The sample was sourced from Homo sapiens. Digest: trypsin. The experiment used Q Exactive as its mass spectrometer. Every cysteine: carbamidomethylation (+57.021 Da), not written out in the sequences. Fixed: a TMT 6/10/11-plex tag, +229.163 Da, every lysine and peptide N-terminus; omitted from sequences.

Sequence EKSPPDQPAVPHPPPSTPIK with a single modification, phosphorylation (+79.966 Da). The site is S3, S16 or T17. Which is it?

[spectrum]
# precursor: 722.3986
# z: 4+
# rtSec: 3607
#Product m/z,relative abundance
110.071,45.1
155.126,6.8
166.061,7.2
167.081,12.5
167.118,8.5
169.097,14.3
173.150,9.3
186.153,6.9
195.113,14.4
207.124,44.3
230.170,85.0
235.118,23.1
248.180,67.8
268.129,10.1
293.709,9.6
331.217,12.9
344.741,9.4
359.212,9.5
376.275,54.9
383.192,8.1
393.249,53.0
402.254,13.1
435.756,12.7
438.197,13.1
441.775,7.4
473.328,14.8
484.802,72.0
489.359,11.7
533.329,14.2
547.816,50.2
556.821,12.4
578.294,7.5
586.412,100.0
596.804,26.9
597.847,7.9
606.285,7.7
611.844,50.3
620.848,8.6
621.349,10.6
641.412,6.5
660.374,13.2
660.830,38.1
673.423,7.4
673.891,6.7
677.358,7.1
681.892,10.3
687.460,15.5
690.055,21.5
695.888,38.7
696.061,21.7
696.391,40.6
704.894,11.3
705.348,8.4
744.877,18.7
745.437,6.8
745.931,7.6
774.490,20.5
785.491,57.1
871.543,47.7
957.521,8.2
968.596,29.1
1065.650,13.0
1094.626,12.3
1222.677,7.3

The site that agrees with y7(2+) at 484.802, b7(2+) at 660.830 and y6 at 871.543 is S3 and not S16. Putting the modification on S3 matches y7(2+) at 484.802, b7(2+) at 660.830 and y6 at 871.543; putting it on T17 does not. With the modification at S3, the peptide reads EKS(ph)PPDQPAVPHPPPSTPIK.

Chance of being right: 0.99
Fragment annotation: 110.071 immonium H | 167.118 int(PP-CO) | 169.097 int(PA) | 195.113 int(PP) | 207.124 int(PH-CO) | 230.170 tag ion | 235.118 int(PH) | 293.709 y3(2+) | 331.217 a1 | 359.212 b1 | 376.275 y1 | 383.192 int(PPST) | 393.249 b3-H3PO4(2+) | 438.197 int(PPDQ) | 441.775 b4-H3PO4(2+) | 484.802 y7(2+) | 489.359 y2 | 533.329 y8(2+) | 547.816 b6-H3PO4(2+) | 586.412 y3 | 596.804 b6(2+) | 606.285 int(PPDQPA) | 611.844 b7-H3PO4(2+) | 660.374 b8-H3PO4(2+) | 660.830 b7(2+) | 687.460 y4 | 695.888 b9-H3PO4(2+) | 696.391 b9-H3PO4(2+)+i | 744.877 b9(2+) | 774.490 y5 | 785.491 b3-H3PO4 | 871.543 y6 | 968.596 y7 | 1065.650 y8 | 1094.626 b6-H3PO4 | 1222.677 b7-H3PO4